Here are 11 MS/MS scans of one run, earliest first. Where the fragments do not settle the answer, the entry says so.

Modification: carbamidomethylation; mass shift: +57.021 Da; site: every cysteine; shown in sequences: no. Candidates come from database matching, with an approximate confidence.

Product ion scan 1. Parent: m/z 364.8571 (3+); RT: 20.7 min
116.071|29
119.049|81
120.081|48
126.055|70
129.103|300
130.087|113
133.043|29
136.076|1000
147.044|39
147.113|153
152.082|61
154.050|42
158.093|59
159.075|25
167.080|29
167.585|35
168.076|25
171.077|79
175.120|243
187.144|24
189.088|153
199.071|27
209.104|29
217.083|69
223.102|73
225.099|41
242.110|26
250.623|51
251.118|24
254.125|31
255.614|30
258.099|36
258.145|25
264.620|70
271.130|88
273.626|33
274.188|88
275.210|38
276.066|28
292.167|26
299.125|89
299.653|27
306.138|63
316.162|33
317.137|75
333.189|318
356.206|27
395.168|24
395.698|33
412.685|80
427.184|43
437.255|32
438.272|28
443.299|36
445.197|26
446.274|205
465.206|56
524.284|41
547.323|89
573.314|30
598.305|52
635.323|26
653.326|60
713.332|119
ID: [Acetyl]-HHQTTLGTR
Confidence: high, 85%
Bond coverage: 6 of 8
Interpreted peaks: 152.082 a1, 158.093 y1-NH3, 175.120 y1, 223.102 b3 2+, 264.620 b4-H2O 2+, 273.626 b4 2+, 299.125 b2-H2O, 316.162 y3-NH3, 317.137 b2, 333.189 y3, 427.184 b3-H2O, 445.197 b3, 446.274 y4, 547.323 y5

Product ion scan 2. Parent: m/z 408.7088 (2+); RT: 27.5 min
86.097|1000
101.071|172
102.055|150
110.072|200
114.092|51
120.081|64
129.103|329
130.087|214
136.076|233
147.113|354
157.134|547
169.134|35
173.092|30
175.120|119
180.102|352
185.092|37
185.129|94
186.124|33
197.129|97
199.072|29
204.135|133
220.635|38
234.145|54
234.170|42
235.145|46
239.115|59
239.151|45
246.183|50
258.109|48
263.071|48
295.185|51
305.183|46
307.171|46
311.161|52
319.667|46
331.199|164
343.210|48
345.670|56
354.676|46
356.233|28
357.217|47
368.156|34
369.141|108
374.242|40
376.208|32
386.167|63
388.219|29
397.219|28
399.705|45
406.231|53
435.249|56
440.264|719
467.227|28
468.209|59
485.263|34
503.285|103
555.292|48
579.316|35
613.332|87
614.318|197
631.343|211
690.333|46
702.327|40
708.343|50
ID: LM[Oxidation]DPPAR at M+1
Confidence: very high, 99%
Bond coverage: 5 of 6
Interpreted peaks: 86.097 L/I immonium, 175.120 y1, 197.129 b2-CH4SO, 220.635 y4 2+, 343.210 y3, 376.208 precursor-CH4SO 2+, 440.264 y4, 555.292 y5, 702.327 y6

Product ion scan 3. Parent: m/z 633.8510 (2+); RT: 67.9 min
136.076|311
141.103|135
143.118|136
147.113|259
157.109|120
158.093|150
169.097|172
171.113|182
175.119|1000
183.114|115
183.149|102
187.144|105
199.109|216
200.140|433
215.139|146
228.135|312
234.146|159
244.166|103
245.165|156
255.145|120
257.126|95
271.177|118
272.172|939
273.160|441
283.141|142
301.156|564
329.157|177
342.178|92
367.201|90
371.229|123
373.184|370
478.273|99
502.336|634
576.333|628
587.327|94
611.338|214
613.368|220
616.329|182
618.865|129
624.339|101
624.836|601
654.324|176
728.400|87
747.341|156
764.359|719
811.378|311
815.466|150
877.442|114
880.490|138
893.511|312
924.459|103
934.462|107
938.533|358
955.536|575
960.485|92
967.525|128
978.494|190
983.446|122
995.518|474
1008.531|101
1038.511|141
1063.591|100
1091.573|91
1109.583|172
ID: RTDIYDITIR at M+1
Confidence: very high, 99%
Bond coverage: 7 of 9
Interpreted peaks: 136.076 Y immonium, 157.109 y1-H2O, 158.093 y1-NH3, 175.119 y1, 271.177 y2-NH3, 373.184 b3, 502.336 y4, 624.339 precursor-H2O 2+, 624.836 precursor-NH3 2+, 764.359 b6, 877.442 b7, 893.511 y7, 960.485 b8-H2O, 978.494 b8, 1008.531 y8, 1091.573 b9, 1109.583 y9

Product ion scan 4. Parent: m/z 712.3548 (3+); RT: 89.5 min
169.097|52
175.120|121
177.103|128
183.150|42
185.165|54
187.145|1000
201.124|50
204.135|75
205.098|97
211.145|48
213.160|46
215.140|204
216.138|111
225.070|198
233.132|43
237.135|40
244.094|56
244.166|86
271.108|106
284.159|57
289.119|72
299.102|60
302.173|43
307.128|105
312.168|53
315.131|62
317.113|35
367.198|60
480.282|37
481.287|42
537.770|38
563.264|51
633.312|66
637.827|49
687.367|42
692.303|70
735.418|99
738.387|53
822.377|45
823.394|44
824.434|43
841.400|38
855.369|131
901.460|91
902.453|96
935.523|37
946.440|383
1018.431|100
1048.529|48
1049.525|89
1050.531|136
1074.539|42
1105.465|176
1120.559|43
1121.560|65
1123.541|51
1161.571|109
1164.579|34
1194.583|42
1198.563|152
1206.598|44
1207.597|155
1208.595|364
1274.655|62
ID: [Acetyl]-EYNEALVLSKPTDTWGNR
Confidence: very low, 35%
Interpreted peaks: 175.120 y1, 307.128 a2, 317.113 b2-H2O, 537.770 y9 2+, 633.312 y5, 637.827 y11 2+, 687.367 y12 2+, 946.440 y8, 1074.539 y9, 1161.571 y10, 1274.655 y11

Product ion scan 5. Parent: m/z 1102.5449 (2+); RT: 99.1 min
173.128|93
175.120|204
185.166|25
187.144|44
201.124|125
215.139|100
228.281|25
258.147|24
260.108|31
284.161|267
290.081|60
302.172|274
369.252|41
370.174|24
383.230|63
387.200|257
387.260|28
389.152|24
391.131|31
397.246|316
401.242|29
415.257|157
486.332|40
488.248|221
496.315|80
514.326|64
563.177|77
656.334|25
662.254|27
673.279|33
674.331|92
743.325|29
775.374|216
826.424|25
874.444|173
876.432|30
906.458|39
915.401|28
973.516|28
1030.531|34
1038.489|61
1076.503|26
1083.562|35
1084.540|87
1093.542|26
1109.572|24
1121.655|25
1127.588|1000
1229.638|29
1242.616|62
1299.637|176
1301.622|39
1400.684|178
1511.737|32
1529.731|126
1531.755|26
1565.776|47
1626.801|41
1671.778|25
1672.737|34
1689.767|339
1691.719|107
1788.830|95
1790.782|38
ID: SLTLVCETGDPGVVTWTPDR at M+1
Confidence: very high, 99%
Bond coverage: 16 of 19
Interpreted peaks: 173.128 a2, 175.120 y1, 187.144 int(LT-CO), 201.124 b2, 215.139 int(LT), 260.108 int(VC), 284.161 b3-H2O, 290.081 int(CE), 302.172 b3, 370.174 y3-NH3, 387.200 y3, 387.260 a4, 389.152 int(VCE), 391.131 int(CET), 397.246 b4-H2O, 415.257 b4, 486.332 a5, 488.248 y4, 496.315 b5-H2O, 514.326 b5, 674.331 y5, 775.374 y6, 874.444 y7, 973.516 y8, 1030.531 y9, 1076.503 b10, 1109.572 y10-H2O, 1127.588 y10, 1242.616 y11, 1299.637 y12, 1400.684 y13, 1511.737 b15-H2O, 1672.737 y15-NH3, 1689.767 y15, 1788.830 y16

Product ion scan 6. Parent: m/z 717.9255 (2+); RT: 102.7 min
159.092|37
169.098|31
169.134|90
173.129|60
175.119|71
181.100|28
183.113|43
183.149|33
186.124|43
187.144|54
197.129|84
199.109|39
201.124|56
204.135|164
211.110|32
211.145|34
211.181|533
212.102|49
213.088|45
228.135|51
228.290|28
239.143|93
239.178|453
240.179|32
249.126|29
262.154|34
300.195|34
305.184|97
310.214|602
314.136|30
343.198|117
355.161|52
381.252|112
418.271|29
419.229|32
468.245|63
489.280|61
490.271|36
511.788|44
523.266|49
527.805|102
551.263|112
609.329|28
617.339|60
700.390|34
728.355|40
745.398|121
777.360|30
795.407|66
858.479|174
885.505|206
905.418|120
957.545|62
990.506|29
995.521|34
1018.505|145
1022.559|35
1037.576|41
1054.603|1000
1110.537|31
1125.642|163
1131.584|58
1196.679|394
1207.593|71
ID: [Delta:H(2)C(2)]-VLAAPVLQQGAVSR
Confidence: moderate, 80%
Interpreted peaks: 169.098 int(AP), 169.134 int(PV-CO), 175.119 y1, 197.129 int(PV), 211.181 a2, 228.135 int(GAV), 239.178 b2, 262.154 y2, 310.214 b3, 381.252 b4, 489.280 y5, 527.805 y10 2+, 617.339 y6, 745.398 y7, 858.479 y8, 957.545 y9, 1037.576 y10-NH3, 1054.603 y10, 1125.642 y11, 1196.679 y12

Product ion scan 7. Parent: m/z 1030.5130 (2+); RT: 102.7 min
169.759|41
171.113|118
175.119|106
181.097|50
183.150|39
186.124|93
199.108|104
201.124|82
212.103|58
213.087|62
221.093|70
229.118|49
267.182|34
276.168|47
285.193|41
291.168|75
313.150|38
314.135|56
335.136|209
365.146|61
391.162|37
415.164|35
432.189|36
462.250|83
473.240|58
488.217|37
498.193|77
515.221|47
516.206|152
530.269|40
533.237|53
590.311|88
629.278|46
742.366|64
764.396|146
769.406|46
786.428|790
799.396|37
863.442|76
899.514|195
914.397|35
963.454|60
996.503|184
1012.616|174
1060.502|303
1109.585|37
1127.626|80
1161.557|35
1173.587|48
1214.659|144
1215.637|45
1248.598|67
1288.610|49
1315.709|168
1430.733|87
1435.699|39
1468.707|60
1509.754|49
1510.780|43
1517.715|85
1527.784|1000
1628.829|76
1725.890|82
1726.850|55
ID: DLQGPLFDLPPM[Oxidation]EQSEVK at M+1
Confidence: high, 85%
Bond coverage: 8 of 17
Interpreted peaks: 201.124 a2, 229.118 b2, 462.250 y4, 590.311 y5, 963.454 y8, 996.503 y9-CH4SO, 1060.502 y9, 1109.585 y10-CH4SO, 1173.587 y10, 1288.610 y11, 1435.699 y12

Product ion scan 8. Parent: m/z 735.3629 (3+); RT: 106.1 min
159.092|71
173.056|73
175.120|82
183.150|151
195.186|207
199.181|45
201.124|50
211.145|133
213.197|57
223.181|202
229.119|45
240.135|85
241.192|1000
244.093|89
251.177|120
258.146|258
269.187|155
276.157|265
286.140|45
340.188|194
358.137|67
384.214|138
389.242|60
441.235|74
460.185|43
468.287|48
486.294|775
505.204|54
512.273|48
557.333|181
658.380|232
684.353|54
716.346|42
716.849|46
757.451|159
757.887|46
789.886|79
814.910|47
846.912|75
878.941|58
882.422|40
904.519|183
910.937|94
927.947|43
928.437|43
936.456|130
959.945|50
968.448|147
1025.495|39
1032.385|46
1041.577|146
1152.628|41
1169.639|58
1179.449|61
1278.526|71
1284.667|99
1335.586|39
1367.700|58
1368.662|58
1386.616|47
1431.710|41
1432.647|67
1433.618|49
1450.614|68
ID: [Acetyl]-LLDGANFM[Oxidation]DQHFVTAPLEK
Confidence: high, 85%
Bond coverage: 16 of 18
Interpreted peaks: 173.056 int(DG), 183.150 int(PL-CO), 201.124 int(VT), 211.145 int(PL), 229.119 int(LD), 241.192 a2, 244.093 int(DQ), 251.177 b2-H2O, 258.146 y2-H2O, 269.187 b2, 276.157 y2, 286.140 int(LDG), 340.188 int(PLE), 358.137 int(DGAN), 384.214 b3, 389.242 y3, 441.235 b4, 468.287 y4-H2O, 486.294 y4, 512.273 b5, 557.333 y5, 658.380 y6, 684.353 y12-CH4SO 2+, 716.346 y12 2+, 716.849 y12 2+ isotope, 757.451 y7, 757.887 y13-CH4SO 2+, 789.886 y13 2+, 814.910 y14-CH4SO 2+, 846.912 y14 2+, 878.941 y16-CH4SO 2+, 882.422 y15 2+, 904.519 y8, 910.937 y16 2+, 936.456 y17-CH4SO 2+, 959.945 y17-NH3 2+, 968.448 y17 2+, 1041.577 y9, 1169.639 y10, 1284.667 y11, 1367.700 y12-CH4SO, 1431.710 y12

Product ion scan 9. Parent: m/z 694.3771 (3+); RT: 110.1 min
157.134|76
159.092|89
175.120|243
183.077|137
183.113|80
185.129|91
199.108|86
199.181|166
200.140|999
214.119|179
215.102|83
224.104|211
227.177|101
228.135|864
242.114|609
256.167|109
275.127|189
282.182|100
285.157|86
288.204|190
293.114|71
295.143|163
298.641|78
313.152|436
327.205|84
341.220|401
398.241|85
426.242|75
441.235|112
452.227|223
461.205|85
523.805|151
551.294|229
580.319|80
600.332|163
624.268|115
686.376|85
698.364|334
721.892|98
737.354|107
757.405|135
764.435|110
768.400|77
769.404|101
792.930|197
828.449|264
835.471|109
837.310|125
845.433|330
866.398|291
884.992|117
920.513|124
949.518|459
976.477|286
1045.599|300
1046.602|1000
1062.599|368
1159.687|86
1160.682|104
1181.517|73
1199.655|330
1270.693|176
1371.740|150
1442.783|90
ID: [Acetyl]-AQALAAAATAHLNAALYELR
Confidence: moderate, 80%
Interpreted peaks: 175.120 y1, 214.119 a2, 224.104 b2-H2O, 242.114 b2, 256.167 int(ALA), 285.157 a3, 288.204 y2, 295.143 b3-H2O, 313.152 b3, 327.205 int(ALAA), 600.332 y10 2+, 686.376 y12 2+, 721.892 y13 2+, 764.435 y6, 792.930 y15 2+, 828.449 y16 2+, 835.471 y7, 884.992 y17 2+, 920.513 y18 2+, 949.518 y8, 1062.599 y9, 1199.655 y10, 1270.693 y11, 1371.740 y12, 1442.783 y13

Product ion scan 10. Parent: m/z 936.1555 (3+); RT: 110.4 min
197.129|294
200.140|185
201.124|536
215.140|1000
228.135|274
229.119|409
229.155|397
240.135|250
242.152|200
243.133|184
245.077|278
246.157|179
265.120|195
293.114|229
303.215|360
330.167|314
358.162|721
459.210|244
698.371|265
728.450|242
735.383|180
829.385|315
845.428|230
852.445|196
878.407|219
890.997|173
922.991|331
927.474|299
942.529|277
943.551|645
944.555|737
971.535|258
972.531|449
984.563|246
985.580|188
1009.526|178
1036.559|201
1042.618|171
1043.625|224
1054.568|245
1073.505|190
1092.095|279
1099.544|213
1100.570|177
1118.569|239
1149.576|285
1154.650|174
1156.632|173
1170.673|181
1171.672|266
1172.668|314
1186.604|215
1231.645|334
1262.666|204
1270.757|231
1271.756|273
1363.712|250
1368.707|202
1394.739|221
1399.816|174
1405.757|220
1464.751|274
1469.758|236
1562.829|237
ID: TLEDFQQVYLVTHLM[Oxidation]GADLNNIVR at M+1
Confidence: high, 90%
Bond coverage: 12 of 23
Interpreted peaks: 197.129 b2-H2O, 215.140 b2, 358.162 int(LED), 459.210 b4, 728.450 y6, 735.383 y13 2+, 890.997 y16-CH4SO 2+, 922.991 y16 2+, 971.535 y9, 972.531 y17 2+, 1036.559 y18 2+, 1054.568 y10-CH4SO, 1100.570 y19 2+, 1118.569 y10, 1231.645 y11, 1368.707 y12, 1405.757 y13-CH4SO, 1469.758 y13

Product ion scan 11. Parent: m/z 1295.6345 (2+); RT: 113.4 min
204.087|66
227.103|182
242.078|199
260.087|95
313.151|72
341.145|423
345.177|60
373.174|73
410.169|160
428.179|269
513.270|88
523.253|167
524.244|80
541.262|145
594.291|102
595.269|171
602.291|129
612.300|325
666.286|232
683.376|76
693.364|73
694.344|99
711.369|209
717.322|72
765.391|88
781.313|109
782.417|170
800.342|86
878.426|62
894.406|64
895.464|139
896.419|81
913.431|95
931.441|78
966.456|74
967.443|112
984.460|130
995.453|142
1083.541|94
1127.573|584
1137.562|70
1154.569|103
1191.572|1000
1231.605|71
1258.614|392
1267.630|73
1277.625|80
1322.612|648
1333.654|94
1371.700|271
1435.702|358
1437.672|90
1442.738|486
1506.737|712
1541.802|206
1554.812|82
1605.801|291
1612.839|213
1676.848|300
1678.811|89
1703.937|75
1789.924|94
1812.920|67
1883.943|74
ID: DSGLPENSLAVAIMPVTLDTEM[Oxidation]NR at M+1
Confidence: very high, 99%
Bond coverage: 13 of 23
Interpreted peaks: 227.103 int(PE), 242.078 b3-H2O, 260.087 b3, 341.145 int(PEN), 345.177 a4, 373.174 b4, 428.179 int(PENS), 541.262 int(PENSL), 602.291 y5-CH4SO, 612.300 int(PENSLA), 666.286 y5, 717.322 y6-CH4SO, 781.313 y6, 800.342 b8, 894.406 y7, 895.464 y16 2+, 913.431 b9, 966.456 b10-H2O, 967.443 b10-NH3, 984.460 b10, 995.453 y8, 1083.541 b11, 1127.573 y10-CH4SO, 1137.562 b12-NH3, 1154.569 b12, 1191.572 y10, 1258.614 y11-CH4SO, 1322.612 y11, 1371.700 y12-CH4SO, 1435.702 y12, 1442.738 y13-CH4SO, 1506.737 y13, 1541.802 y14-CH4SO, 1605.801 y14, 1612.839 y15-CH4SO, 1676.848 y15, 1678.811 b17-NH3, 1789.924 y16

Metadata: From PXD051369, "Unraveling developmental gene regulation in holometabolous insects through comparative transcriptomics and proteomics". This sample is of Bombyx mori origin. The sample: material: whole animal; time: pupa, day 3 post-pupation; stage: pupa. Enzyme used for proteolysis: trypsin. Spectra were recorded on Orbitrap Exploris 480 using HCD fragmentation.